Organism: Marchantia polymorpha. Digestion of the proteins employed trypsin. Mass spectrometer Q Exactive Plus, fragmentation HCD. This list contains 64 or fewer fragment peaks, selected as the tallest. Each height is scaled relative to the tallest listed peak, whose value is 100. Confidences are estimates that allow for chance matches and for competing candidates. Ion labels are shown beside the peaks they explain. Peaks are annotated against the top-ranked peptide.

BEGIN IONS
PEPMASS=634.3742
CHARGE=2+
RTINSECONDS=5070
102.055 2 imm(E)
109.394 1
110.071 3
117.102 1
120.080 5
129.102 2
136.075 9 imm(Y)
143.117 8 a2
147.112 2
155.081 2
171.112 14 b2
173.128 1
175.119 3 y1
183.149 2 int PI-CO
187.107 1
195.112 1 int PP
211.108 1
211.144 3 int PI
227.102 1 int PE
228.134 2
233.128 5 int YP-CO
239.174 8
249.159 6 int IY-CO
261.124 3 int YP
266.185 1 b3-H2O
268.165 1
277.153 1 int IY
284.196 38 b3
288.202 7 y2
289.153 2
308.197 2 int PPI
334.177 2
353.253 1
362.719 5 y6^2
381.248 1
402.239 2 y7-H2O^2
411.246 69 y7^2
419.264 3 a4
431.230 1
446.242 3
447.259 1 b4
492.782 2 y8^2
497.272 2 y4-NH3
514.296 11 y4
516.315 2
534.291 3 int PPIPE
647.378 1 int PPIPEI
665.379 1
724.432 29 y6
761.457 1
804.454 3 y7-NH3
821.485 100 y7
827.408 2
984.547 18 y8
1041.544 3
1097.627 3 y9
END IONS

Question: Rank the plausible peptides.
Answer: GIIYPPIPEIR, probability 99%

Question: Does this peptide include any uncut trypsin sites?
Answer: There are none.

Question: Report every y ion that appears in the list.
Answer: y1, y2, y4, y6, y7, y8 and y9.

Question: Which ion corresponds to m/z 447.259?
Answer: m/z 447.259 is due to b4, that is, the first 4 residues (GIIY), charge 1+.